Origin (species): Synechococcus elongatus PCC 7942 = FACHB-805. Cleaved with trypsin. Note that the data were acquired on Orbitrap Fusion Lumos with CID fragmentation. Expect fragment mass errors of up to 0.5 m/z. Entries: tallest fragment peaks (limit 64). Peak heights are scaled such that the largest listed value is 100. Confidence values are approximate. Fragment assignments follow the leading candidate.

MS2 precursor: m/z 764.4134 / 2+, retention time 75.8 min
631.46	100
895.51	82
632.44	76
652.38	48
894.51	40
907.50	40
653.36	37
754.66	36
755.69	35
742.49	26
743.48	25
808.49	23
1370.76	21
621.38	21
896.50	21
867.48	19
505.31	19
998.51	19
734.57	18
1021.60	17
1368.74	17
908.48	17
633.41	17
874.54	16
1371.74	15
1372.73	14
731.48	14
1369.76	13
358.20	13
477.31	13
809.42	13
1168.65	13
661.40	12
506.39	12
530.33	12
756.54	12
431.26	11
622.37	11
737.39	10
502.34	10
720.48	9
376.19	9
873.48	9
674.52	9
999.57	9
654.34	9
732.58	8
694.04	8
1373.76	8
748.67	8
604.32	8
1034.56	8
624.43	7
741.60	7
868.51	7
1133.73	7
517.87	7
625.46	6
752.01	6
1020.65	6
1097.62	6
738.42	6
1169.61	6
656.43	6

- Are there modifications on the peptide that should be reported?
  Yes; a TMT 6/10/11-plex tag on the N-terminus.

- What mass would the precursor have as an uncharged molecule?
  1526.812 Da, calculated as (m/z − 1.00728) × 2.

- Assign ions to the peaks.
  m/z 431.26: b2
m/z 502.34: a3
m/z 530.33: b3
m/z 604.32: y5-NH3
m/z 621.38: y5
m/z 622.37: y5 M+1
m/z 661.40: b4
m/z 720.48: y6
m/z 808.49: b5
m/z 809.42: b5 M+1
m/z 867.48: y7
m/z 868.51: y7 M+1
m/z 907.50: b6
m/z 908.48: b6 M+1
m/z 998.51: y8
m/z 999.57: y8 M+1
m/z 1097.62: y9

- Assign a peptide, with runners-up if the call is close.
  [TMT6plex]-SNVMFVPYVSR, almost certain

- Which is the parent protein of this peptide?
  NAD(P)H-quinone oxidoreductase subunit H (ndhH, Q31ME6), residues 59 to 69.